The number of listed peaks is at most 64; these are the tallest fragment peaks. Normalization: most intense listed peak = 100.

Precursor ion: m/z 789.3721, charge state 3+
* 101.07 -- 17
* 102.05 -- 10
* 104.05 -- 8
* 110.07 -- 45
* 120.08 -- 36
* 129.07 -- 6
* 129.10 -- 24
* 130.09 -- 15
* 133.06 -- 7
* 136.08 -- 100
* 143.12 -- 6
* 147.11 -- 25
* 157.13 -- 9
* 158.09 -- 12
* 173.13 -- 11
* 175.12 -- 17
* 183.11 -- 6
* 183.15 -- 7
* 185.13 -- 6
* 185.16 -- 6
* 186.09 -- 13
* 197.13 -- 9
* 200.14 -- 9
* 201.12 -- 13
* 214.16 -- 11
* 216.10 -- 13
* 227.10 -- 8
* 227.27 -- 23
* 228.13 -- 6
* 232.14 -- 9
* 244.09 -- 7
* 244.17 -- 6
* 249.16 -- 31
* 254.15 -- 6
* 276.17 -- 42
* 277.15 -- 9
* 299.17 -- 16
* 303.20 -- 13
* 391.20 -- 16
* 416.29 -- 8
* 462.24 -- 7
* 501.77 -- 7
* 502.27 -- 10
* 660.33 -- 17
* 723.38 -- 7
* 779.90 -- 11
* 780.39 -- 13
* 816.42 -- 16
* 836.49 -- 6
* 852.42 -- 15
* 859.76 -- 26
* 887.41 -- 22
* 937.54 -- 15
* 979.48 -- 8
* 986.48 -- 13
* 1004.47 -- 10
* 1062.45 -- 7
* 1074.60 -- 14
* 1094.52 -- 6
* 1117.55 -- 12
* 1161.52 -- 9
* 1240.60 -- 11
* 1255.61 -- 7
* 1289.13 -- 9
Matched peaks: 175.12 = y1+ +R, 232.14 = y2+ +G, 660.33 = y6+, 816.42 = y8+ +GV, 979.48 = y9+ +Y, 1094.52 = y10+ +D, 723.38 = b7+, 852.42 = b8+ +E, 158.09 = y1-NH3+, 228.13 = int. GVA, 391.20 = int. YGVA, 101.07 = immonium Q, 102.05 = immonium E, 110.07 = immonium H, 136.08 = immonium Y
ID: [Carbamyl]-SHGVTVVEYEQDYGVAVEEGR (30%)
Precursor neutral mass: 2365.094 Da

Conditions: Digestion protease: trypsin. Fragmented using HCD.